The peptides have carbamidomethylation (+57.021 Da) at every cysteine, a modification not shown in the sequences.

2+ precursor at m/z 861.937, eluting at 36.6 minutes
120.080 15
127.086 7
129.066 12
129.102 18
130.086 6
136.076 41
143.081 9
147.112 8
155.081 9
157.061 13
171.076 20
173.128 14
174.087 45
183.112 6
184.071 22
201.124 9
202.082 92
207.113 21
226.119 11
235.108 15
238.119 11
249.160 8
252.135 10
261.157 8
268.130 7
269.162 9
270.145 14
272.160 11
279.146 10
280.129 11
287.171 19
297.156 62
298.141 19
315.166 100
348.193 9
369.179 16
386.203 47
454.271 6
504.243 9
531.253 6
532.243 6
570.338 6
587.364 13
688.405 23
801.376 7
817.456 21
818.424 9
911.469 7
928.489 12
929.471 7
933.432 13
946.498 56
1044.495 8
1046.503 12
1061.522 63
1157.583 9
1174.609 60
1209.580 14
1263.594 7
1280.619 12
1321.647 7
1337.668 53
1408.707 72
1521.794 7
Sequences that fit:
1. NSIAYLDEETGRLNK	99%
PTMs: none
Theoretical neutral mass: 1721.8584 Da
Cleavages seen: 11 of 14
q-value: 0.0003
Precursor neutral mass: 1721.859 Da
Residues whose order the peaks leave open: N1-S2, G11-L13
Peak annotations: {"147.11": "y1 +K", "261.16": "y2 +N", "587.36": "y5 +GRL", "688.41": "y6 +T", "817.46": "y7 +E", "946.50": "y8 +E", "1061.52": "y9 +D", "1174.61": "y10 +L", "1337.67": "y11 +Y", "1408.71": "y12 +A", "1521.79": "y13 +I", "202.08": "b2 +NS", "315.17": "b3 +I", "386.20": "b4 +A", "129.10": "y1-H2O", "130.09": "y1-NH3", "570.34": "y5-NH3", "928.49": "y8-H2O", "929.47": "y8-NH3", "1044.50": "y9-NH3", "1157.58": "y10-NH3", "184.07": "b2-H2O", "297.16": "b3-H2O", "298.14": "b3-NH3", "369.18": "b4-NH3", "531.25": "b5-H2O", "532.24": "b5-NH3", "174.09": "a2", "287.17": "a3", "173.13": "SI-CO internal", "183.11": "SI-H2O internal", "201.12": "SI internal", "207.11": "AY-CO internal", "235.11": "AY internal", "272.16": "SIA internal", "348.19": "IAY internal", "136.08": "imm. Y"}

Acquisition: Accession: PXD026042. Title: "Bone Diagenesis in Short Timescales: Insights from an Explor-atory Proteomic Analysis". Material from Rattus rattus was analysed. Experimental condition: material: limb bone; extract: acid-insoluble guanidine hydrochloride extract. Cleavage enzyme: trypsin. Acquisition instrument: Q Exactive HF.